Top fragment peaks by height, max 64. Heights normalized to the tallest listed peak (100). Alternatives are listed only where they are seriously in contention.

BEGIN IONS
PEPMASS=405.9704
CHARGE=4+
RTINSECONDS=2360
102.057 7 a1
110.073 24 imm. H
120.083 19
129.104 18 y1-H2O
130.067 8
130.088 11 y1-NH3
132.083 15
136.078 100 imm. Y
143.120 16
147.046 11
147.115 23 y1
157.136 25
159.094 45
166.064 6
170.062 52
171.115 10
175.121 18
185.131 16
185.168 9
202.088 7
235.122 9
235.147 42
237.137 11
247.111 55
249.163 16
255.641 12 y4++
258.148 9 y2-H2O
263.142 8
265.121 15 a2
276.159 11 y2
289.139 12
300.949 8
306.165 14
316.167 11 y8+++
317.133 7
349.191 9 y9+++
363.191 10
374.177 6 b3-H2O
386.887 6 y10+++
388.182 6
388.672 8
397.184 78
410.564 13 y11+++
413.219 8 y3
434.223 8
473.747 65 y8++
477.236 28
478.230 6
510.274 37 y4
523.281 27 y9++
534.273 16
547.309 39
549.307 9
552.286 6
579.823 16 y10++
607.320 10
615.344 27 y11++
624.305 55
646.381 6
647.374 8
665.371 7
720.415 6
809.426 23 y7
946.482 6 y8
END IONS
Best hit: EYVALVHGEIPHEK (confident)
PTMs: none
Formula: C74H113N19O22
Monoisotopic mass: 1619.8308 Da
Cleavages seen: 9 of 13
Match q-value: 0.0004
Residues the ladder does not order: E1-V3, G8-I10

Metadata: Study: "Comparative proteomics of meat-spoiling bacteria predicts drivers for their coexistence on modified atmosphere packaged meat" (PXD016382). Recorded for this sample: material: bacterial cells; medium: meat simulation medium; time: exponential growth phase. The protein sample was treated with trypsin for digestion. MS/MS on Q Exactive HF-X, fragmentation by HCD.